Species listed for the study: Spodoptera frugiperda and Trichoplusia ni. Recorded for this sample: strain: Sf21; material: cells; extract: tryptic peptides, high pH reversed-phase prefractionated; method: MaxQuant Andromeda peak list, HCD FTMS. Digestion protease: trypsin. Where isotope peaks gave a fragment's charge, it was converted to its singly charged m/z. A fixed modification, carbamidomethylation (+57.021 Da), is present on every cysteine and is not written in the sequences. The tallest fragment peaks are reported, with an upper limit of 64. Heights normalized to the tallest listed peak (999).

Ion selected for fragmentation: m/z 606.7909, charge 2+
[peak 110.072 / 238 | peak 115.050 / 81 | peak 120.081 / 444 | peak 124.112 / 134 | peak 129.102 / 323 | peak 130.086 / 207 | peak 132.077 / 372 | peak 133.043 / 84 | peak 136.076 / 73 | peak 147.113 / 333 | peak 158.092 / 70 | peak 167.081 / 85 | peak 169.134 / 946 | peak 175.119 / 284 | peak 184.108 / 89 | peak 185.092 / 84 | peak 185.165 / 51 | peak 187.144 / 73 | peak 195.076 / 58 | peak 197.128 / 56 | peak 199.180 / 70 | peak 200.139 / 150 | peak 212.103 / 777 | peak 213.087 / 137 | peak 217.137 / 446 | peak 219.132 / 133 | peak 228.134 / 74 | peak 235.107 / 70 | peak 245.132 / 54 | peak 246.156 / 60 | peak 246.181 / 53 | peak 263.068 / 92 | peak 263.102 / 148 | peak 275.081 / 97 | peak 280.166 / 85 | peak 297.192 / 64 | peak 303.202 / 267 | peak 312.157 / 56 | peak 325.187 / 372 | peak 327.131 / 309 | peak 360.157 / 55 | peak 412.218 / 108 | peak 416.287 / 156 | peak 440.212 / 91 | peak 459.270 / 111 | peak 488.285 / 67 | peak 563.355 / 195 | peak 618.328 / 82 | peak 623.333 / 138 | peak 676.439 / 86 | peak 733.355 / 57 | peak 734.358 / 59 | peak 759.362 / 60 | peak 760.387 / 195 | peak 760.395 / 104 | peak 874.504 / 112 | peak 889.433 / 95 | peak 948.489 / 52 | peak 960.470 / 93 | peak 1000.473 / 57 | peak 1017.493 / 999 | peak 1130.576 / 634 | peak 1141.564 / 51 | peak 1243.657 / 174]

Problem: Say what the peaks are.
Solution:
ion	m/z
y1	147.11
y2	246.18
y3	303.20
y4	416.29
y5	563.36
y6	676.44
b2	275.08
y1-H2O	129.10
y1-NH3	130.09
y8-CH4SO	874.50
F immonium	120.08
C(cam) immonium	133.04

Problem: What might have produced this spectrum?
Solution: NCDM[+15.9949]IFLGVK
Reliability: high, 99%

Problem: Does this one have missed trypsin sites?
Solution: None.